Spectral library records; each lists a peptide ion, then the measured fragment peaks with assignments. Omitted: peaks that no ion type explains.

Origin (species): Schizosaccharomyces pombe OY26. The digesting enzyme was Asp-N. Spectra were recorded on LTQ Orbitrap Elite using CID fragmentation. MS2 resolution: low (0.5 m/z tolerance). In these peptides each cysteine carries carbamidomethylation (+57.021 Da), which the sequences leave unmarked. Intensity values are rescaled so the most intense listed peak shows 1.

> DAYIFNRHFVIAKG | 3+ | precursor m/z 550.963
350.10,0.253 <b3+>
388.26,0.107 <y4+>
487.31,0.264 <y5+>
489.29,0.646 <y12+++>
521.43,0.476 <y9++>
582.86,0.137 <b9++>
595.33,0.879 <y10++>
632.27,0.520 <b10++>
724.52,0.746 <b12++ or b6+>
733.15,1.000 <y12++>
P(correct): 0.99

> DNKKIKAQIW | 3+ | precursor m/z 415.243
159.02,0.025 <immonium W>
188.03,0.185 <y1-NH3+>
205.02,0.127 <y1+>
520.69,1.000 <b9++>
599.39,0.024 <b5+>
P(correct): 0.99

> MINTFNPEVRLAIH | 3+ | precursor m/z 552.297
217.09,0.118 <a2+>
245.07,0.053 <b2+>
468.07,0.046 <y8++>
525.08,0.084 <y9++>
598.52,0.177 <y10++>
649.10,0.159 <y11++>
706.13,1.000 <y12++>
762.78,0.096 <y13++>
P(correct): 0.99

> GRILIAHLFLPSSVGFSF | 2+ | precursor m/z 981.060
511.41,0.085 <b9++>
553.24,0.077 <b5+>
567.81,0.088 <b10++>
624.50,0.092 <b6+>
761.38,0.125 <b7+>
762.55,0.077 <b7+ isotope>
827.31,0.465 <y8+>
828.43,0.190 <y8+ isotope>
855.01,0.188 <b16++>
874.52,0.217 <b8+>
875.61,0.119 <b8+ isotope>
940.46,0.184 <y9+>
941.41,0.070 <y9+ isotope>
1021.49,0.310 <b9+>
1106.62,0.209 <a10+>
1117.69,0.060 <b10-NH3+>
1134.66,1.000 <b10+>
1135.67,0.637 <b10+ isotope>
1337.64,0.060 <y12+>
P(correct): 0.90